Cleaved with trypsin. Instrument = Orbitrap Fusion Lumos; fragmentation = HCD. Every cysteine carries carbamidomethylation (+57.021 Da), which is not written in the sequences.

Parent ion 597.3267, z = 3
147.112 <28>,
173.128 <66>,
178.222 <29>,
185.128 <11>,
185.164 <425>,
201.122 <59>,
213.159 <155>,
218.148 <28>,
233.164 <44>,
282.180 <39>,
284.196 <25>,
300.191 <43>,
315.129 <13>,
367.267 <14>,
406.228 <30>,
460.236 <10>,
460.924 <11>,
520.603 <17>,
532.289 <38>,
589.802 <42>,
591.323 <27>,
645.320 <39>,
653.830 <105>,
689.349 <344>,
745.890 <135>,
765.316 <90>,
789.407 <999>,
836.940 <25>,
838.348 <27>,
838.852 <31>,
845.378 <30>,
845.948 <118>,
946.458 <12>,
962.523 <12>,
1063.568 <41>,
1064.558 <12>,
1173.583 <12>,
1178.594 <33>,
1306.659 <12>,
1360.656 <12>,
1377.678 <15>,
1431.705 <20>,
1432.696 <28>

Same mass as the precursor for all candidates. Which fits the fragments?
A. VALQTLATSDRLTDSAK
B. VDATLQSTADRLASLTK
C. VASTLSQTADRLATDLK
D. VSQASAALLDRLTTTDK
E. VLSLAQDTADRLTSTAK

Choice E, VLSLAQDTADRLTSTAK.

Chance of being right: 99%
Ions assigned:
789.41  y15(2+)
185.16  a2
689.35  y13(2+)
213.16  b2
745.89  y14(2+)
845.95  y16(2+)
653.83  y12(2+)
201.12  y2-17
300.19  b3
589.80  y11(2+)
1063.57  y10
645.32  y12-17(2+)
282.18  b3-18
532.29  y10(2+)
1178.59  y11
406.23  y4
218.15  y2
147.11  y1
591.32  prec-18(3+)
836.94  y16-18(2+)
1377.68  y13
315.13  int. AQD
1360.66  y13-17
962.52  y9
1306.66  y12
185.13  int. LA